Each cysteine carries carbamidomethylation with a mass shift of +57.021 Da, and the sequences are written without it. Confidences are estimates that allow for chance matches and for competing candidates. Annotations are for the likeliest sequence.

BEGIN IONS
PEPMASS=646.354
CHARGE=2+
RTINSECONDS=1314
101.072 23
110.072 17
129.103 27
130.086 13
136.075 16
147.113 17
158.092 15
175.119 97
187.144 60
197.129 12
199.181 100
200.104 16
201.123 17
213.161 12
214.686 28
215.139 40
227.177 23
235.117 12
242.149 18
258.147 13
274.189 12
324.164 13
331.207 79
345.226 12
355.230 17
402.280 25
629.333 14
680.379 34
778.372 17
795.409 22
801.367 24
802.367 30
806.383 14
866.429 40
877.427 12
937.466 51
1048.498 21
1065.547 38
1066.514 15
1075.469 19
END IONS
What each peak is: 175.119 y(1) +R, 402.280 y(3) +VK, 680.379 y(5) +YD, 795.409 y(6) +D, 866.429 y(7) +A, 937.466 y(8) +A, 1065.547 y(9) +Q, 227.177 b(2) +LI, 355.230 b(3) +Q, 158.092 y(1)-17, 778.372 y(6)-17, 1048.498 y(9)-17, 199.181 a(2), 200.104 QA internal, 242.149 IQ internal, 101.072 imm(Q), 136.075 imm(Y)
Call: LIQAADYDVKR, probability 0.99
PTMs: none; Chemical formula: C57H94N16O18; Theoretical neutral mass: 1290.6932 Da; Explained intensity: 53%; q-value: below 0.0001; Protein match: ATP-dependent Clp protease ATP-binding subunit ClpX (clpX, P9WPB9); Position in protein: 167-177; Measured neutral mass: 1290.693 Da

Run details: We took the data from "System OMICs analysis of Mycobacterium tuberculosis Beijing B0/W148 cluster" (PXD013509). Origin (species): Mycobacterium tuberculosis. Conditions of this sample: material: cells; medium: Middlebrook 7H9 with OADC; extract: whole-cell lysate, in-gel trypsin digest. Digestion: trypsin. Recorded on Q Exactive.